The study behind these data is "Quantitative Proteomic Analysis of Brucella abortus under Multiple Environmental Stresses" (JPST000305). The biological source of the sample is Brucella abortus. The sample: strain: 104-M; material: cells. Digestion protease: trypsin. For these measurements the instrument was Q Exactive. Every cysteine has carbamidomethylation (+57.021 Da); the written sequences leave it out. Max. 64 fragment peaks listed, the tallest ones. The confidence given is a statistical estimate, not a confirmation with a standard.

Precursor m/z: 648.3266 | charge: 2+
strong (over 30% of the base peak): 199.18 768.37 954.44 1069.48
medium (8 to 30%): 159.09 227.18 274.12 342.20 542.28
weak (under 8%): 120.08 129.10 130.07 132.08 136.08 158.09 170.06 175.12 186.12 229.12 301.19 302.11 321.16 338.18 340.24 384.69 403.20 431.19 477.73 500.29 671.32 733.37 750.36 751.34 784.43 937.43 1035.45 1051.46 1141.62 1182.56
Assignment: LIDWPEGFYR (99%)
PTMs: none
Theoretical neutral mass: 1294.6346 Da
Mass error: +3.1 ppm
Matched intensity: 93%
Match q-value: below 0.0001
From protein: Phosphoribosylamine--glycine ligase (purD, Q57EV1)
Peak annotations: 768.37 [y6], 1069.48 [y8], 199.18 [a2], 954.44 [y7], 342.20 [b3], 159.09 [immonium W], 542.28 [y4], 227.18 [b2], 274.12 [int(DW-CO)], 175.12 [y1], 384.69 [y6²⁺], 671.32 [y5], 751.34 [y6-NH3], 302.11 [int(DW)], 136.08 [immonium Y], 1182.56 [y9], 750.36 [y6-H2O], 1051.46 [y8-H2O], 229.12 [int(ID)], 120.08 [immonium F], 937.43 [y7-NH3], 431.19 [int(PEGF)], 321.16 [y2-NH3], 338.18 [y2], 477.73 [y7²⁺], 158.09 [y1-NH3]